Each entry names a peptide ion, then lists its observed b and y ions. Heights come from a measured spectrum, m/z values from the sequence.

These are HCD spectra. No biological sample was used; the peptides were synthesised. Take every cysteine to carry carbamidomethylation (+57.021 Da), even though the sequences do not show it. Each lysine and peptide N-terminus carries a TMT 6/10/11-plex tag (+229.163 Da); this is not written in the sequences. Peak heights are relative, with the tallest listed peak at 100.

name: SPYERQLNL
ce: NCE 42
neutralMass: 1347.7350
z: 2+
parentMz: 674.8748
masses: [132.10, 246.14, 317.20, 359.23, 414.26, 431.73, 495.76, 552.31, 577.32, 609.33, 643.39, 706.36, 772.43, 862.46, 935.49, 990.52, 1032.55]
heights: [4.0, 13.0, 100.0, 1.0, 4.0, 45.0, 14.0, 9.0, 60.0, 13.0, 20.0, 40.0, 3.0, 8.0, 4.0, 3.0, 35.0]
assignment: ["y1", "y2", "b1", "y3", "b2", "b5 2+", "b6 2+", "b7 2+", "b3", "b8 2+", "y5", "b4", "y6", "b5", "y7", "b6", "y8"]

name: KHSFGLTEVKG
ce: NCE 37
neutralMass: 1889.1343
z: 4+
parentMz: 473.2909
masses: [242.17, 271.18, 294.22, 339.21, 362.75, 406.26, 410.59, 433.30, 479.80, 508.31, 532.37, 564.85, 615.37, 661.41, 679.90, 762.46]
heights: [1.0, 2.0, 4.0, 9.0, 15.0, 25.0, 2.0, 75.0, 22.0, 100.0, 29.0, 33.0, 11.0, 10.0, 13.0, 2.0]
assignment: ["b2 3+", "b3 3+", "b1 2+", "b5 3+", "b2 2+", "b3 2+", "b7 3+", "y2", "b4 2+", "b5 2+", "y3", "b6 2+", "b7 2+", "y4", "b8 2+", "y5"]

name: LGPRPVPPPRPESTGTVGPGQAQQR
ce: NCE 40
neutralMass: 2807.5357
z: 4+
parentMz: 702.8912
masses: [175.12, 303.18, 327.22, 343.25, 375.74, 392.71, 400.28, 421.22, 425.28, 431.24, 432.94, 473.81, 502.27, 508.31, 522.33, 570.86, 590.01, 623.69, 630.33, 648.91, 653.43, 656.71, 675.72, 687.35, 727.08, 761.96, 784.41, 822.77, 841.43, 849.55, 878.82, 883.45, 931.98, 935.03, 940.50, 980.50, 984.57, 1013.08, 1041.54, 1078.56, 1090.11, 1098.57, 1199.61, 1286.64, 1512.74]
heights: [45.0, 14.0, 68.0, 43.0, 5.0, 21.0, 76.0, 4.0, 50.0, 22.0, 7.0, 19.0, 34.0, 8.0, 20.0, 7.0, 7.0, 20.0, 15.0, 7.0, 6.0, 8.0, 29.0, 56.0, 6.0, 4.0, 54.0, 5.0, 100.0, 12.0, 6.0, 7.0, 20.0, 23.0, 21.0, 66.0, 10.0, 26.0, 5.0, 38.0, 6.0, 17.0, 11.0, 19.0, 29.0]
assignment: ["y1", "y2", "b4 2+", "b1", "b5 2+", "y7 2+", "b2", "y8 2+", "b6 2+", "y3", "b10 3+", "b7 2+", "y4", "b12 3+", "b8 2+", "b9 2+", "b15 3+", "b16 3+", "y5", "b10 2+", "b4", "b17 3+", "b18 3+", "y6", "b20 3+", "b12 2+", "y7", "y24 3+", "y8", "b6", "b24 3+", "y17 2+", "y18 2+", "b16 2+", "y9", "y19 2+", "b17 2+", "b18 2+", "y10", "y21 2+", "b20 2+", "y11", "y12", "y13", "y15"]

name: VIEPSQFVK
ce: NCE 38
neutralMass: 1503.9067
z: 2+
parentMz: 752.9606
masses: [329.24, 376.28, 442.32, 467.78, 475.34, 571.37, 622.41, 668.42, 750.47, 755.45, 837.50, 883.51, 934.56, 1030.58, 1063.60, 1129.65, 1176.68]
heights: [100.0, 77.0, 54.0, 2.0, 23.0, 82.0, 20.0, 2.0, 8.0, 5.0, 10.0, 13.0, 64.0, 9.0, 14.0, 7.0, 14.0]
assignment: ["b1", "y1", "b2", "y6 2+", "y2", "b3", "y3", "b4", "y4", "b5", "y5", "b6", "y6", "b7", "y7", "b8", "y8"]

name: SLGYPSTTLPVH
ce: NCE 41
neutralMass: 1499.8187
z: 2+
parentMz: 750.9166
masses: [156.08, 255.15, 317.20, 334.19, 352.20, 430.29, 487.31, 650.37, 747.42, 834.46, 935.50, 1036.55, 1149.64]
heights: [100.0, 10.0, 12.0, 2.0, 17.0, 14.0, 48.0, 98.0, 3.0, 14.0, 14.0, 14.0, 4.0]
assignment: ["y1", "y2", "b1", "y6 2+", "y3", "b2", "b3", "b4", "b5", "b6", "b7", "b8", "b9"]

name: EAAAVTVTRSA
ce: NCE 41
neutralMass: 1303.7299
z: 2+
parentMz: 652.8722
masses: [359.21, 430.25, 434.24, 501.29, 533.30, 572.32, 634.35, 671.39, 733.42, 772.44, 804.46, 871.51, 875.49, 946.53]
heights: [40.0, 28.0, 7.0, 48.0, 9.0, 100.0, 12.0, 78.0, 9.0, 60.0, 18.0, 9.0, 21.0, 56.0]
assignment: ["b1", "b2", "y4", "b3", "y5", "b4", "y6", "b5", "y7", "b6", "y8", "b7", "y9", "y10"]

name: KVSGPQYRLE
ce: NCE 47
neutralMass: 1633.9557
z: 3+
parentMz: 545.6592
masses: [148.06, 261.14, 294.22, 343.75, 387.27, 415.78, 417.25, 464.31, 528.33, 580.31, 587.43, 609.87, 686.50, 708.37, 773.53, 805.42, 830.55, 862.44, 949.47, 1048.54]
heights: [12.0, 9.0, 32.0, 11.0, 33.0, 100.0, 7.0, 10.0, 32.0, 8.0, 9.0, 6.0, 2.0, 5.0, 3.0, 7.0, 3.0, 8.0, 10.0, 9.0]
assignment: ["y1", "y2", "b1 2+", "b2 2+", "b3 2+", "b4 2+", "y3", "b5 2+", "b6 2+", "y4", "b1", "b7 2+", "b2", "y5", "b3", "y6", "b4", "y7", "y8", "y9"]

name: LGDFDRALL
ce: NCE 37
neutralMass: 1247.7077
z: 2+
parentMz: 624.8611
masses: [132.10, 245.19, 343.25, 400.28, 467.25, 472.32, 502.77, 515.30, 559.31, 662.37, 734.42, 777.40, 849.45, 906.47]
heights: [13.0, 16.0, 33.0, 10.0, 46.0, 62.0, 19.0, 100.0, 25.0, 25.0, 73.0, 61.0, 10.0, 40.0]
assignment: ["y1", "y2", "b1", "b2", "b6 2+", "y4", "b7 2+", "b3", "b8 2+", "b4", "y6", "b5", "y7", "y8"]

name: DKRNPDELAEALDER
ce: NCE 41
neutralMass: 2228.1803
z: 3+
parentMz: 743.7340
masses: [175.12, 304.16, 345.20, 419.19, 429.78, 486.80, 592.84, 603.31, 657.36, 713.91, 732.35, 749.42, 803.39, 813.95, 849.46, 906.01, 916.47, 943.00, 963.52, 1028.04, 1045.52, 1257.60, 1371.64]
heights: [33.0, 100.0, 10.0, 3.0, 4.0, 3.0, 23.0, 10.0, 10.0, 5.0, 1.0, 6.0, 4.0, 20.0, 7.0, 3.0, 5.0, 5.0, 15.0, 4.0, 12.0, 7.0, 1.0]
assignment: ["y1", "y2", "b1", "y3", "b3 2+", "b4 2+", "b6 2+", "y5", "b7 2+", "b8 2+", "y6", "b9 2+", "y7", "b10 2+", "b11 2+", "b12 2+", "y8", "y14 2+", "b13 2+", "b14 2+", "y9", "y11", "y12"]

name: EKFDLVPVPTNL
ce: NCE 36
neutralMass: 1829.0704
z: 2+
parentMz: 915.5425
masses: [132.10, 246.14, 347.19, 444.25, 543.31, 595.86, 640.37, 644.39, 693.92, 742.45, 792.97, 850.00, 978.57, 1091.65, 1190.72, 1287.77, 1386.84]
heights: [2.0, 35.0, 15.0, 76.0, 2.0, 100.0, 4.0, 97.0, 89.0, 2.0, 3.0, 4.0, 2.0, 1.0, 33.0, 18.0, 22.0]
assignment: ["y1", "y2", "y3", "y4", "y5", "b6 2+", "y6", "b7 2+", "b8 2+", "b9 2+", "b10 2+", "b11 2+", "b4", "b5", "b6", "b7", "b8"]

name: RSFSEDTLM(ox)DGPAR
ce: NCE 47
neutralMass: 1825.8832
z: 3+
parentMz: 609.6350
masses: [172.11, 175.12, 193.64, 237.16, 246.16, 310.69, 343.21, 354.21, 386.27, 400.23, 418.73, 473.30, 476.24, 515.26, 526.76, 583.31, 707.40, 836.45, 951.47, 1052.52]
heights: [1.0, 38.0, 8.0, 5.0, 3.0, 2.0, 6.0, 4.0, 4.0, 100.0, 11.0, 1.0, 54.0, 7.0, 9.0, 2.0, 1.0, 2.0, 7.0, 1.0]
assignment: ["y3 2+", "y1", "b1 2+", "b2 2+", "y2", "b3 2+", "y3", "b4 2+", "b1", "y4", "b5 2+", "b2", "b6 2+", "y5", "b7 2+", "b8 2+", "b4", "b5", "b6", "b7"]

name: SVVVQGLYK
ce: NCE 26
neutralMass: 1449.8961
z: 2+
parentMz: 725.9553
masses: [317.20, 376.28, 416.27, 515.34, 539.34, 614.41, 652.42, 709.44, 742.47, 799.49, 837.50, 912.57, 936.57, 1035.64, 1134.71]
heights: [42.0, 45.0, 60.0, 91.0, 47.0, 89.0, 10.0, 100.0, 79.0, 19.0, 93.0, 48.0, 81.0, 61.0, 24.0]
assignment: ["b1", "y1", "b2", "b3", "y2", "b4", "y3", "y4", "b5", "b6", "y5", "b7", "y6", "y7", "y8"]

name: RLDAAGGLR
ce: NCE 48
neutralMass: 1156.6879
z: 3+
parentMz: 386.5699
masses: [173.12, 175.12, 193.64, 288.20, 307.69, 343.21, 345.22, 378.73, 386.27, 402.25, 407.24, 473.28, 499.36, 544.32, 614.38, 659.35, 772.43]
heights: [1.0, 100.0, 44.0, 9.0, 86.0, 10.0, 4.0, 5.0, 10.0, 23.0, 4.0, 11.0, 4.0, 10.0, 8.0, 3.0, 2.0]
assignment: ["y3 2+", "y1", "b1 2+", "y2", "b3 2+", "b4 2+", "y3", "b5 2+", "b1", "y4", "b6 2+", "y5", "b2", "y6", "b3", "y7", "y8"]